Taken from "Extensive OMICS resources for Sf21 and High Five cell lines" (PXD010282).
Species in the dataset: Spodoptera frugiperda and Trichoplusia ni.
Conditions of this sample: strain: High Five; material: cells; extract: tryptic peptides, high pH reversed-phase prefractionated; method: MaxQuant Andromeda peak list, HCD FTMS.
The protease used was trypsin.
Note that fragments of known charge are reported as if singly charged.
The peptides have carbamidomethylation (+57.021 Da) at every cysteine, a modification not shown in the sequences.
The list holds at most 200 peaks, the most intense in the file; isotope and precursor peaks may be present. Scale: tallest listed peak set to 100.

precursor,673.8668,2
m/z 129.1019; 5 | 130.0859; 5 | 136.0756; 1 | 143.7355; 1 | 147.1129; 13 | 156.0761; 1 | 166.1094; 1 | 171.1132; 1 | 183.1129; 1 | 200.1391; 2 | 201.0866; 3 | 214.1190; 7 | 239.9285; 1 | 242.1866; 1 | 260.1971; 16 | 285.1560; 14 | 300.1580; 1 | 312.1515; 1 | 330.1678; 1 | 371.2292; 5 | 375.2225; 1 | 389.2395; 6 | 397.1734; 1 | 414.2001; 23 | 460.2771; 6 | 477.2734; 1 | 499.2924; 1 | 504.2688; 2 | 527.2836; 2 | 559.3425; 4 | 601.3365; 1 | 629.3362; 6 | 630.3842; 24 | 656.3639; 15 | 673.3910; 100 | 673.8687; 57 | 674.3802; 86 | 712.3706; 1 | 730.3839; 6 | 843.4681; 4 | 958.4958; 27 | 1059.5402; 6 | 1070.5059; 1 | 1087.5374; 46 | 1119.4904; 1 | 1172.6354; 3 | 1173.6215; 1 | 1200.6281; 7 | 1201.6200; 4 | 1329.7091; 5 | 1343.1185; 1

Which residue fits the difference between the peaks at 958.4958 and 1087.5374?
Difference 129.0416, in line with glutamate (E) (residue mass 129.0426).

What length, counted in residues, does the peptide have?
The peptide is 12 residues long.

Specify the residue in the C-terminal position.
Lysine, symbol K.

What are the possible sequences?
RSTQGVTLDEIK
Confidence: firm
Alternatives: none found

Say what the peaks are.
147.1129: y1
260.1971: y2
389.2395: y3
504.2688: y4
629.3362: b6
730.3839: b7
843.4681: b8
958.4958: b9
1087.5374: b10
1200.6281: b11
129.1019: y1-H2O
130.0859: y1-NH3
242.1866: y2-H2O
371.2292: y3-H2O
712.3706: b7-H2O
1070.5059: b10-NH3
1059.5402: a10
673.8687: precursor(2+)
285.1560: int(QGV)
330.1678: int(TLD)

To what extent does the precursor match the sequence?
The calculated m/z equals 673.8673; accordingly, the error equals -0.8 ppm.